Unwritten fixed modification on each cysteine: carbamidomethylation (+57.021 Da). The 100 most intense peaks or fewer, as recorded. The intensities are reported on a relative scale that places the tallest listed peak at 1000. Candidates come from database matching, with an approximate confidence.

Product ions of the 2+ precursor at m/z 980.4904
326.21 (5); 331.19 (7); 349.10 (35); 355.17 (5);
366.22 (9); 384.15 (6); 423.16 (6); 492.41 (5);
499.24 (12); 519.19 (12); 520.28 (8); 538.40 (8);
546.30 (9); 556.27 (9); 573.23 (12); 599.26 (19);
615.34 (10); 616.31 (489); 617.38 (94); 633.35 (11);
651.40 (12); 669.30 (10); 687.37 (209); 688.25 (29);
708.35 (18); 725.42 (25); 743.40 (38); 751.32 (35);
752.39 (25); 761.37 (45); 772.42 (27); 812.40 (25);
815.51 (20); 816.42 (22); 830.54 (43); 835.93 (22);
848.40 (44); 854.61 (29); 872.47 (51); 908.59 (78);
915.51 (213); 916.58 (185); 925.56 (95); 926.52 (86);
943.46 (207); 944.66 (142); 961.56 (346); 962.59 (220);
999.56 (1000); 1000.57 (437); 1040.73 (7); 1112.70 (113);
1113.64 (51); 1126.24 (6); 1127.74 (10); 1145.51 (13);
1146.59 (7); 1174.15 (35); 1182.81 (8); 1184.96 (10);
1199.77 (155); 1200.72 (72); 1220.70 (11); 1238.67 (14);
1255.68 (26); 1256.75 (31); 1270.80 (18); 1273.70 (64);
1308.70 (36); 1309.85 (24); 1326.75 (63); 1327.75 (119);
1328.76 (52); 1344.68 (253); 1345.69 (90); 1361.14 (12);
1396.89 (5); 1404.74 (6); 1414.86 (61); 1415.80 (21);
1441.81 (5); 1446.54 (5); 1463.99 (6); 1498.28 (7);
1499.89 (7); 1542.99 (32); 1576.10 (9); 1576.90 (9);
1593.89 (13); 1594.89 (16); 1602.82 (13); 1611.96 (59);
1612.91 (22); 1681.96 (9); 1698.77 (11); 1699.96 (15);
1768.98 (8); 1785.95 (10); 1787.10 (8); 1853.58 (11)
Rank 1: STTQQSGASLPSQAPGLSSR
Chance of being right: 99%
PTMs: none; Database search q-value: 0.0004; Stretches of unproven order: S1-T3, G7-A8, P11-S12, P15-L17, S18-R20
Annotation: b6-NH3+ or y6+ = 616.31, y7+ = 687.37, y7+ iso1 = 688.25, b8-H2O+ = 743.40, b8+ = 761.37, y8+ = 815.51, b9-H2O+ = 830.54, y17++ = 835.93, b9+ = 848.40, b10-H2O+ = 943.46, b10+ = 961.56, b10+ iso1 = 962.59, y10+ = 999.56, y10+ iso1 = 1000.57, y11+ = 1112.70, y11+ iso1 = 1113.64, y12+ = 1199.77, y12+ iso1 = 1200.72, b13-H2O+ = 1255.68, b13-NH3+ = 1256.75, b13+ = 1273.70, b14-H2O+ = 1326.75, y14+ = 1327.75, y14+ iso1 = 1328.76, b14+ = 1344.68, b14+ iso1 = 1345.69, y15+ = 1414.86, y15+ iso1 = 1415.80, y16+ = 1542.99, b17+ = 1611.96, b17+ iso1 = 1612.91

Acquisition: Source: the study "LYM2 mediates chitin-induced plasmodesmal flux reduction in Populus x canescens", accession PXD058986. Sample organism: Populus tremula x Populus alba. The sample: strain: INRA 717-1B4; material: leaf; extract: chitin bead affinity pull-down, SDS-PAGE gel slice in-gel tryptic digest. Proteolysis was carried out with trypsin. Instrument of acquisition: LTQ Orbitrap Velos. Low-resolution MS/MS; allow 0.5 m/z on fragment masses.